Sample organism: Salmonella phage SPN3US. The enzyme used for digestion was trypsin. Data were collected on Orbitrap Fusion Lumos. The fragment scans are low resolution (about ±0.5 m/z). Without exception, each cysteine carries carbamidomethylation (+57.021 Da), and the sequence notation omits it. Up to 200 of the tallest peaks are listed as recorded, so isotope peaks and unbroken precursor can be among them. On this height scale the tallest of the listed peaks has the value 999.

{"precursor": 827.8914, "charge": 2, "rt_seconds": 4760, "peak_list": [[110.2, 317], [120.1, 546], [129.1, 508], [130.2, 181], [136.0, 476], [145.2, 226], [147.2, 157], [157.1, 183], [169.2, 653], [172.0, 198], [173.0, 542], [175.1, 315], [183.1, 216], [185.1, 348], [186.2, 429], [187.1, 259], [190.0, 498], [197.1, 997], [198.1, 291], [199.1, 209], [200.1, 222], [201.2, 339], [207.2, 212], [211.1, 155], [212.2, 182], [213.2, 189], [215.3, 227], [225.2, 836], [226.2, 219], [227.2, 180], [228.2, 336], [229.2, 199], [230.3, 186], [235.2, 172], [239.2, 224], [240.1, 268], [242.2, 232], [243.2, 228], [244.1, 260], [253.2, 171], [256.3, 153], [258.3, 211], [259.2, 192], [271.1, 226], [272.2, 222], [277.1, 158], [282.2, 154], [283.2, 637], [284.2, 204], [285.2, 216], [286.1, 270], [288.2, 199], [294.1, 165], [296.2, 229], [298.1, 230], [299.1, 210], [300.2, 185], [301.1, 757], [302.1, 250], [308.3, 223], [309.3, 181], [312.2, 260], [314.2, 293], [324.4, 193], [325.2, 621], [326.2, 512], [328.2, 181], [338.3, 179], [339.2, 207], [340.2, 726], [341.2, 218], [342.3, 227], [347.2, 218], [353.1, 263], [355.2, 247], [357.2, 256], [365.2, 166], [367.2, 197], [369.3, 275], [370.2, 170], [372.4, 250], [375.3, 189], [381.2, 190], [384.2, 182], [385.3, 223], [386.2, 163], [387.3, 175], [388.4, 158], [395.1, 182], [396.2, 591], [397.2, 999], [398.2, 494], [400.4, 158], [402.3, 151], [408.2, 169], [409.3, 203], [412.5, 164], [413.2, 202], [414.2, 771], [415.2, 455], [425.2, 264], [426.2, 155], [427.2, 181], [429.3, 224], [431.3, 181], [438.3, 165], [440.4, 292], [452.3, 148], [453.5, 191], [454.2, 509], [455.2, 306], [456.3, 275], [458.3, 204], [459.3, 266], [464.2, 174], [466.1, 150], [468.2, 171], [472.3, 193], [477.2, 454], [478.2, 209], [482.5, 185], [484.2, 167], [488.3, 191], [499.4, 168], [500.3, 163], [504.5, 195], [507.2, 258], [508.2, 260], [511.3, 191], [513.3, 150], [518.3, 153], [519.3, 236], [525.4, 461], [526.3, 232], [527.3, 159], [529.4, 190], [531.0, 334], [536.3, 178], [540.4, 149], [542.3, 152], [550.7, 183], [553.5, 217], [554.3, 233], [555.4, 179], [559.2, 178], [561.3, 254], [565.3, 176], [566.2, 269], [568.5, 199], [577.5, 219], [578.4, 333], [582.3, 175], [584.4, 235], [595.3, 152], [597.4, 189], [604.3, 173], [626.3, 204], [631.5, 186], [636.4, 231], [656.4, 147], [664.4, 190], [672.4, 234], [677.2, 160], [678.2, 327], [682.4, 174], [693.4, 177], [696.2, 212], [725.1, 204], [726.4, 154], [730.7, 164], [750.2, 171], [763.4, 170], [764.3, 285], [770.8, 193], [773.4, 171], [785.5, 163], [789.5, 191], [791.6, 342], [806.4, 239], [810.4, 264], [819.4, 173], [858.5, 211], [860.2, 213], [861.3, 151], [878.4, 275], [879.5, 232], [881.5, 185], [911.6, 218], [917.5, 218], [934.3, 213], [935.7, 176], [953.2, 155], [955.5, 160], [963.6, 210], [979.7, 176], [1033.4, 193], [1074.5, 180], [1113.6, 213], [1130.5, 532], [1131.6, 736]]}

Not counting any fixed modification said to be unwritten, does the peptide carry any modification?
Yes. On the peptide: cyclisation to pyroglutamate on the N-terminus.

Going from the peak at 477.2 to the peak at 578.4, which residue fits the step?
The spacing comes out at 101.2. That corresponds to threonine (T), residue mass 101.0.

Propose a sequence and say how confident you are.
1. [Gln->pyro-Glu]-QLDGQPVQEVTHSFS [0.99]

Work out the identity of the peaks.
m/z 253.2: y2
m/z 477.2: y4
m/z 578.4: y5
m/z 806.4: y7
m/z 1130.5: y10
m/z 225.2: b2
m/z 397.2: b4
m/z 525.4: b5
m/z 207.2: b2-18
m/z 604.3: b6-18
m/z 197.1: a2
m/z 369.3: a4
m/z 340.2: y3 or b3
m/z 110.2: immonium H
m/z 120.1: immonium F

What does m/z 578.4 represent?
The signal at m/z 578.4 is annotated y5: the last 5 residues (THSFS), charge 1+.

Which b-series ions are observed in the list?
b2, b4 and b5.